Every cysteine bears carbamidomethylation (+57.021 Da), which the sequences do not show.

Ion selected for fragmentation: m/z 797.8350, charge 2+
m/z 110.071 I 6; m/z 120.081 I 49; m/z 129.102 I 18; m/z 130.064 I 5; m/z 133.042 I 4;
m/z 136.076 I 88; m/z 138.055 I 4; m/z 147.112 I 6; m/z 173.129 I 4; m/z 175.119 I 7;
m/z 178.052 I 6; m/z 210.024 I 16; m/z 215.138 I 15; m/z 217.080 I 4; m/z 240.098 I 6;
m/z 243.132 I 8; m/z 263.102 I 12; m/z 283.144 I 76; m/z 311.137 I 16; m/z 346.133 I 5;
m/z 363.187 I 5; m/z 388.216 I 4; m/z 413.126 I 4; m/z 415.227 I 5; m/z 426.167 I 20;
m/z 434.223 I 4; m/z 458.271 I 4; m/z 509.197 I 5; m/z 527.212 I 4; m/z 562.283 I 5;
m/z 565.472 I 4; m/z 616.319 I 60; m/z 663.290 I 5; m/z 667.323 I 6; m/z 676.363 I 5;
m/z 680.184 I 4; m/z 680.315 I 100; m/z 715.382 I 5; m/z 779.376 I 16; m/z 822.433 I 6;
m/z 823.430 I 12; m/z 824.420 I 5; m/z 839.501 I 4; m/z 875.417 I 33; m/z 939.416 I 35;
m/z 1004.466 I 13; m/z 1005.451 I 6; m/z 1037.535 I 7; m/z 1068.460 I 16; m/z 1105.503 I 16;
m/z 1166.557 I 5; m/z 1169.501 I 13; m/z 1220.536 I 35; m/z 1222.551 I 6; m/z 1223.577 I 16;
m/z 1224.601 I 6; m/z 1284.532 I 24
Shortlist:
#1 YFDTECVPM(ox)NFR: 99%
PTMs: oxidation on M9 | Calculated mass: 1593.6592 Da | Precursor mass error: -2.4 ppm | Protein: Protein Z-dependent protease inhibitor (SERPINA10, Q9UK55) | Position in protein: 185-196 | Species: Homo sapiens
Peak annotations:
m/z 175.119: y1+
m/z 680.315: y5+
m/z 779.376: y6+
m/z 939.416: y7+
m/z 1068.460: y8+
m/z 1169.501: y9+
m/z 1284.532: y10+
m/z 311.137: b2+
m/z 426.167: b3+
m/z 527.212: b4+
m/z 616.319: y5-CH4SO+
m/z 663.290: y5-NH3+
m/z 715.382: y6-CH4SO+
m/z 875.417: y7-CH4SO+
m/z 1004.466: y8-CH4SO+
m/z 1105.503: y9-CH4SO+
m/z 1220.536: y10-CH4SO+
m/z 509.197: b4-H2O+
m/z 283.144: a2+
m/z 217.080: internal DT
m/z 263.102: internal FD
m/z 120.081: immonium F
m/z 133.042: immonium C(cam)
m/z 136.076: immonium Y

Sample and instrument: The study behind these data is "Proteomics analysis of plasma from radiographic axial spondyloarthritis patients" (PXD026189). The origin of the sample is Homo sapiens. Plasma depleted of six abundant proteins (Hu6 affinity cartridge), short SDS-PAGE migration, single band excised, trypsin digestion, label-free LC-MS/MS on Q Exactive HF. Experimental condition: material: depleted plasma; treatment: adalimumab; clinical group: axial spondyloarthritis, responder. The proteins had been digested by trypsin. What were the spectra measured on? Q Exactive HF.